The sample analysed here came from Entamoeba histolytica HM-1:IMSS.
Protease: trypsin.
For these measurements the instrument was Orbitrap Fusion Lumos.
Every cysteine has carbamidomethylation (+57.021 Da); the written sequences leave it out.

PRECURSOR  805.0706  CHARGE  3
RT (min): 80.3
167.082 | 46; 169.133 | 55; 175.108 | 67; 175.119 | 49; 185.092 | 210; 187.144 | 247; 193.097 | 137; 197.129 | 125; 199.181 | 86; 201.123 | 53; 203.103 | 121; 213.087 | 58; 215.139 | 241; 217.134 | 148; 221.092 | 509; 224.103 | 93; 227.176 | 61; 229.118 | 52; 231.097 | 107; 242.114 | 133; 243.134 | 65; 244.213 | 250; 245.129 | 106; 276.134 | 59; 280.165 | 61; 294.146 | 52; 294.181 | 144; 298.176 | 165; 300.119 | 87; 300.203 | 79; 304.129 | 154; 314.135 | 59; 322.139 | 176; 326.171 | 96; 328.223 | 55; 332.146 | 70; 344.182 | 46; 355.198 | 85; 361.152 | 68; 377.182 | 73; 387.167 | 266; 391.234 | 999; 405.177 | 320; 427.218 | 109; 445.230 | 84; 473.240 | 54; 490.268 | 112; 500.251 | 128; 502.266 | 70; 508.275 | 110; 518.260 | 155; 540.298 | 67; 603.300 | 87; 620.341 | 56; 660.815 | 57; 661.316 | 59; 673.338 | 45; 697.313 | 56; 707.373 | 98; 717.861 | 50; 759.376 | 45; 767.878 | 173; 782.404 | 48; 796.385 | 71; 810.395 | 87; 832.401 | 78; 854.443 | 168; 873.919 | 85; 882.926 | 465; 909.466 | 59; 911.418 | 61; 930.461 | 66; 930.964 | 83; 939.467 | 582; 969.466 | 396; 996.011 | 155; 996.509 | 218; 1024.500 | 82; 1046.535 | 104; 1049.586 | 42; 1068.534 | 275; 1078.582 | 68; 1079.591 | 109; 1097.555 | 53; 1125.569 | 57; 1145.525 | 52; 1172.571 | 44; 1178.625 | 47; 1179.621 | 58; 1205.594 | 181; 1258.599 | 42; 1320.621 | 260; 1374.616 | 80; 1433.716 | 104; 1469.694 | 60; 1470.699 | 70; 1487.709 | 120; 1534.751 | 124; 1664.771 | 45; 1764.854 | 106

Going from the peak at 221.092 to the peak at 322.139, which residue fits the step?
A difference of 101.047 is observed; it matches threonine (T), residue mass 101.048.

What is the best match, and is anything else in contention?
YGTTIITETIDHVDFSTQPFK, 99%

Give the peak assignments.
{"y2": 294.18, "y3": 391.23, "y5": 620.34, "y6": 707.37, "y7": 854.44, "y8": 969.47, "y9": 1068.53, "y10": 1205.59, "y10(2+)": 603.30, "y11": 1320.62, "y11(2+)": 660.82, "y12": 1433.72, "y13": 1534.75, "y13(2+)": 767.88, "y14(2+)": 832.40, "y15": 1764.85, "y15(2+)": 882.93, "y16(2+)": 939.47, "y17(2+)": 996.01, "y18(2+)": 1046.54, "y20(2+)": 1125.57, "b2": 221.09, "b3": 322.14, "b12(2+)": 673.34, "y4-NH3": 502.27, "y15-H2O(2+)": 873.92, "y16-H2O(2+)": 930.46, "b3-H2O": 304.13, "b4-H2O": 405.18, "b5-H2O": 518.26, "a2": 193.10, "a3": 294.15, "internal TT-CO": 175.11, "internal TT-H2O": 185.09, "internal TI-CO": 187.14, "internal TI-H2O": 197.13, "internal II-CO": 199.18, "internal ID-CO": 201.12, "internal TT": 203.10, "internal TE-H2O": 213.09, "internal TI": 215.14, "internal PF-CO": 217.13, "internal II": 227.18, "internal ID": 229.12, "internal TE": 231.10, "internal PF": 245.13, "internal TET-H2O": 314.14, "internal ITE-H2O": 326.17, "internal TII": 328.22, "internal TET": 332.15, "internal ITE": 344.18, "internal ITET": 445.23, "y11(2+) iso1": 661.32, "y16-H2O(2+) iso1": 930.96, "y17(2+) iso1": 996.51}

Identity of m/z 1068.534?
Ion: y9. m/z: 1068.534. Corresponds to the last 9 residues (VDFSTQPFK), charge 1+.